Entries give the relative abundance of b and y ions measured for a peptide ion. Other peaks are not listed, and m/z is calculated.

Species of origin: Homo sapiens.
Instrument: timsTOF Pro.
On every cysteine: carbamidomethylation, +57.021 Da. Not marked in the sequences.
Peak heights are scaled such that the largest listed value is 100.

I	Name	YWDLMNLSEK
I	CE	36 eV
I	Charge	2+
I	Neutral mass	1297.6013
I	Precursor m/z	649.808
Mass  Relative intensity  Annotation
350.150  34  b2
363.187  43  y3
476.271  100  y4
590.314  17  y5
721.355  69  y6
834.439  44  y7
949.466  63  y8
1135.545  30  y9

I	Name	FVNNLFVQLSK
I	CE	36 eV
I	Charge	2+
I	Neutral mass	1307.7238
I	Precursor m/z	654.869
Mass  Relative intensity  Annotation
347.229  84  y3
475.287  84  y4
574.356  21  y5
588.314  35  b5
721.424  100  y6
735.382  38  b6
834.508  61  y7
948.551  26  y8
1062.594  26  y9
1161.663  23  y10

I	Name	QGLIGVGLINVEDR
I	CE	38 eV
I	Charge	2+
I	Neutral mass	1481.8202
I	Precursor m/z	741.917
Mass  Relative intensity  Annotation
299.171  68  b3
419.188  63  y3
568.345  57  b6
738.451  98  b8
745.384  68  y6
858.468  81  y7
915.489  79  y8
965.578  100  b10
1014.558  75  y9
1071.579  100  y10
1184.663  73  y11
1297.747  89  y12

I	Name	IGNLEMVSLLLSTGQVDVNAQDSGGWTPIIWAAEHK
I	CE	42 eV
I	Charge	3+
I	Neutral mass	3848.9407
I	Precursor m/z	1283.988
Mass  Relative intensity  Annotation
398.240  33  b4
484.251  68  y4
527.282  100  b5
757.391  66  b7
957.507  41  b9
1211.593  14  y22 2+
1390.686  56  y26 2+

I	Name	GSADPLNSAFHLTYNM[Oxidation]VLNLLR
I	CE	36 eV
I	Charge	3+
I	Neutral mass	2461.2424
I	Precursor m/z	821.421
Mass  Relative intensity  Annotation
331.125  71  b4
515.330  24  y4
541.262  22  b6
628.414  85  y5
655.305  57  b7
656.320  100  b13 2+
868.391  66  b16 2+
904.480  88  y15 2+
961.501  48  y16 2+
1018.043  65  y17 2+
1066.570  70  y18 2+
1124.083  48  y19 2+

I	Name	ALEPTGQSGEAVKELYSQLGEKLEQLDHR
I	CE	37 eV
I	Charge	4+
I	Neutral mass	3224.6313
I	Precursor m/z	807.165
Mass  Relative intensity  Annotation
312.178  61  y2
314.171  52  b3
427.205  56  y3
519.788  70  y8 2+
668.347  78  y5
776.908  71  y13 2+
797.390  57  y6
837.423  21  b16 2+
858.439  53  y14 2+
910.474  60  y7
979.503  42  y16 2+
1038.569  100  y8
1457.738  7  b27 2+